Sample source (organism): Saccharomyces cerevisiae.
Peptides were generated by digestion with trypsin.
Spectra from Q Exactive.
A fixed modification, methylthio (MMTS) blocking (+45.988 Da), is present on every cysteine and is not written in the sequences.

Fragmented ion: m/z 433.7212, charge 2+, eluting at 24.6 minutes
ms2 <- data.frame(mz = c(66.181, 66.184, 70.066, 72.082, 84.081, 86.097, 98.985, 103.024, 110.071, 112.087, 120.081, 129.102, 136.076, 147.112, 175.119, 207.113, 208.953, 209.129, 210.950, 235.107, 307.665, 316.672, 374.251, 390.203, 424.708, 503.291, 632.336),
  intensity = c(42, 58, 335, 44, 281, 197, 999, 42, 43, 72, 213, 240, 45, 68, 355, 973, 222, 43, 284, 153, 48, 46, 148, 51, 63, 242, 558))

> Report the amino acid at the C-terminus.
R, that is, arginine.

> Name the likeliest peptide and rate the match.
{"SFEEAKR": "secure, 99%"}

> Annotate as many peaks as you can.
207.11 = a2, 632.34 = y5, 175.12 = y1, 84.08 = K-NH3 immonium, 503.29 = y4, 120.08 = F immonium, 235.11 = b2, 374.25 = y3, 112.09 = R-NH3 immonium, 390.20 = y6++, 307.67 = y5-H2O++, 316.67 = y5++

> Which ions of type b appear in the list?
b2.

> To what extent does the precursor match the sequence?
m/z calculated: 433.7220. Resulting error: -1.8 ppm.